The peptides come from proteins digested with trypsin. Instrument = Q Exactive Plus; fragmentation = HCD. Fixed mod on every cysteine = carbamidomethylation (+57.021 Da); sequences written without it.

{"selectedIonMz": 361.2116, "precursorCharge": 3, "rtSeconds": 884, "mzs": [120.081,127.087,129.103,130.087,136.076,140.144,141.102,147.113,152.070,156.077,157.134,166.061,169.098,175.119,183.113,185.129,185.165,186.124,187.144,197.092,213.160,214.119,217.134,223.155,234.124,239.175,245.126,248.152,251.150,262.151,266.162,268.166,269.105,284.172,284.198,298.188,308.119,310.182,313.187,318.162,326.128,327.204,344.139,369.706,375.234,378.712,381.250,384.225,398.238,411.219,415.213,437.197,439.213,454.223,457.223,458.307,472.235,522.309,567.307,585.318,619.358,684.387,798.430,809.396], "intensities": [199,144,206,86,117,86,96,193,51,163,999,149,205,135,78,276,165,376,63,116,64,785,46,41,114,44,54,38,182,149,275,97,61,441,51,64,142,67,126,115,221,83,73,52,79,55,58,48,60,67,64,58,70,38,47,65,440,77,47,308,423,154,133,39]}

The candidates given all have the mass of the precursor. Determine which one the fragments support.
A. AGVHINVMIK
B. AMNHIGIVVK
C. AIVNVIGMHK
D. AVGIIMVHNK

Result: C, AIVNVIGMHK. Series b and y, matched ions: 1 for A, 1 for B, 10 for C and 1 for D.

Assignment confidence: secure
Labelled peaks: 147.11 is y(1) +K; 284.17 is y(2) +H; 415.21 is y(3) +M; 472.24 is y(4) +G; 585.32 is y(5) +I; 684.39 is y(6) +V; 798.43 is y(7) +N; 185.13 is b(2) +AI; 284.20 is b(3) +V; 398.24 is b(4) +N; 129.10 is y(1)-H2O; 130.09 is y(1)-NH3; 266.16 is y(2)-H2O; 454.22 is y(4)-H2O; 157.13 is a(2); 313.19 is VNV internal; 326.13 is GMH internal; 327.20 is IVN internal; 384.23 is NVIG internal; 439.21 is IGMH internal